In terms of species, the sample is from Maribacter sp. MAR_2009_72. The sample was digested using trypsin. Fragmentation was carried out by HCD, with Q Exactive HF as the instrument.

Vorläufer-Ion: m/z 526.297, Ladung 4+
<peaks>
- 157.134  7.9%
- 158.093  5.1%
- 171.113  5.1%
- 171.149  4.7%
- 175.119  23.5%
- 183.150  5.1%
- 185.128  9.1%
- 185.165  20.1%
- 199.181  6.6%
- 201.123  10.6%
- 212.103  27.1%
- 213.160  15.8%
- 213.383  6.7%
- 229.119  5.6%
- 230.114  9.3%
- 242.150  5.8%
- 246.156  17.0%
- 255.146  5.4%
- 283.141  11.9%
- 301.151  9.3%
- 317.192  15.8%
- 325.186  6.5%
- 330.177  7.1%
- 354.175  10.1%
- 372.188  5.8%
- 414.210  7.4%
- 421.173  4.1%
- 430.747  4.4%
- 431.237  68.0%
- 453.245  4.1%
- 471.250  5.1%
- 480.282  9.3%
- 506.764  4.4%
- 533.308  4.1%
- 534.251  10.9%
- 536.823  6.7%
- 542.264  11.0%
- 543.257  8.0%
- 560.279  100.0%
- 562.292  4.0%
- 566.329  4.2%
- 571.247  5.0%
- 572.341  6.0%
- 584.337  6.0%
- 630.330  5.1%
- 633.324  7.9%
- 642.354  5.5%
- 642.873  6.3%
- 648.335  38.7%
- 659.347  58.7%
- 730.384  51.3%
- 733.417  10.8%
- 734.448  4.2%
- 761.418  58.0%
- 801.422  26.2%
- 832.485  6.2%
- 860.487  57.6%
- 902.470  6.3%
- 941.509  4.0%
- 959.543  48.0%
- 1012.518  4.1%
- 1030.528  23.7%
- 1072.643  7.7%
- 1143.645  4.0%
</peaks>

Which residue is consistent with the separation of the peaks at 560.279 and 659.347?
The peaks are 99.068 apart, matching valine (V) with residue mass 99.068.

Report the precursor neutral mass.
With 1.00728 as the proton mass, (m/z − 1.00728) × 4 = 2101.159 Da.

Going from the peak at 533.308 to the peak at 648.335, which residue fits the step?
The difference is 115.027, which corresponds to aspartate (D), residue mass 115.027.

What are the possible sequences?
{"KVSFADLVVLAGTAAVENAAR": "firm"}

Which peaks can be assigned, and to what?
560.279 y5+ | 431.237 y4+ | 659.347 y6+ | 761.418 b7+ | 860.487 b8+ | 730.384 y7+ | 648.335 b6+ | 212.103 int(AGT-H2O) | 801.422 y8+ | 1030.528 y11+ | 175.119 y1+ | 185.165 int(LV-CO) | 246.156 y2+ | 213.160 int(LV) | 317.192 y3+ | 542.264 y5-H2O+ | 201.123 int(DL-CO) | 480.282 b9++ | 230.114 int(AGT) | 301.151 int(AGTA) | 185.128 int(LA) | 543.257 y5-NH3+ | 157.134 int(LA-CO) | 1072.643 b10+ | 414.210 y4-NH3+ | 330.177 y6++ | 536.823 b10++ | 902.470 y9+ | 572.341 b11++ | 242.150 int(LAG) | 229.119 int(DL) | 158.093 y1-NH3+ | 171.113 int(AV) | 630.330 b6-H2O+ | 430.747 b8++ | 506.764 y11-H2O++ | 533.308 b5+ | 421.173 int(SFAD) | 1012.518 y11-H2O+